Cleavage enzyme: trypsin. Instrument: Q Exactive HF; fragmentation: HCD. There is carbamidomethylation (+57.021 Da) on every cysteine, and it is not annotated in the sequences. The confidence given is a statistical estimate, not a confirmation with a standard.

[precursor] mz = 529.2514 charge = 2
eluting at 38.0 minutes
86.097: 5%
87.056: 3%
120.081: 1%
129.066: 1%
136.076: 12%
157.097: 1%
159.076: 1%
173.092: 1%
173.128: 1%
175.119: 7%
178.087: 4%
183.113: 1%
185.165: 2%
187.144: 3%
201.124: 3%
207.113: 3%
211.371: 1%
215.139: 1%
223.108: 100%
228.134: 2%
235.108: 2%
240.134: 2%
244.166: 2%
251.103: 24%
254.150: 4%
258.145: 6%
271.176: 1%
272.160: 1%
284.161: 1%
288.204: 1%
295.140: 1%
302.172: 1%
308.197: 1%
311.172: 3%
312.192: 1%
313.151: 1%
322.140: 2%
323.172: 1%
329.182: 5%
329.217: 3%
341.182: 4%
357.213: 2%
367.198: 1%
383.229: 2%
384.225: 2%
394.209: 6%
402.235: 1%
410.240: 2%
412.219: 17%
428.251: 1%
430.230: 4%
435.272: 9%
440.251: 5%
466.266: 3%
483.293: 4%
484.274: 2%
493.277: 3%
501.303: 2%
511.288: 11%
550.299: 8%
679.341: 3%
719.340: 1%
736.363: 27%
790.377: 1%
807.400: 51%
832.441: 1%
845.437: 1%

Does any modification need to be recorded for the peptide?
Yes, it carries deamidation on N6.

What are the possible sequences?
- SYAGEN[+0.9840]FLR [0.99]

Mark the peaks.
223.108 (a2+); 807.400 (y7+); 736.363 (y6+); 251.103 (b2+); 136.076 (imm(Y)); 435.272 (y3+); 550.299 (y4+); 175.119 (y1+); 86.097 (imm(L/I)); 679.341 (y5+); 207.113 (internal-YA-CO); 322.140 (b3+); 235.108 (internal-YA); 271.176 (y2-NH3+); 129.066 (internal-AG); 790.377 (y7-NH3+); 719.340 (y6-NH3+); 288.204 (y2+); 120.081 (imm(F))